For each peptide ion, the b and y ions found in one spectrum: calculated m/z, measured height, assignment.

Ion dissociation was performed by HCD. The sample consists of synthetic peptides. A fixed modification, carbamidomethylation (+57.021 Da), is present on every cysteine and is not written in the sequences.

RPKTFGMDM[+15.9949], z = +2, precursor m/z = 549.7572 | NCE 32
166.05 999 y1+,
254.16 90 b2+,
281.08 310 y2+,
382.26 70 b3+,
409.72 40 b7++,
412.12 30 y3+,
467.23 360 b8++,
469.14 30 y4+,
483.30 40 b4+,
616.21 30 y5+,
630.37 100 b5+,
687.39 140 b6+,
818.43 360 b7+,
942.41 20 y8+

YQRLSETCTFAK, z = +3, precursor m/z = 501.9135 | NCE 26
147.11 158 y1+,
218.15 146 y2+,
224.62 24 b3++,
281.16 24 b4++,
292.13 85 b2+,
313.65 49 y5++,
324.68 97 b5++,
364.18 134 y6++,
365.22 110 y3+,
389.20 134 b6++,
439.72 37 b7++,
448.23 122 b3+,
466.27 341 y4+,
561.31 37 b4+,
606.81 743 y10++,
626.30 548 y5+,
648.35 219 b5+,
670.84 999 y11++,
727.34 548 y6+,
777.39 329 b6+,
856.39 158 y7+,
878.44 49 b7+,
943.42 110 y8+

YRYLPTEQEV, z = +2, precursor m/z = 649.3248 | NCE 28
118.09 130 y1+,
247.13 70 y2+,
320.17 60 b2+,
375.19 60 y3+,
462.23 130 b7++,
483.24 60 b3+,
526.26 100 b8++,
590.79 130 b9++,
596.32 999 b4+,
693.37 70 b5+,
702.33 280 y6+,
794.42 270 b6+,
923.46 679 b7+,
1051.52 539 b8+,
1180.56 180 b9+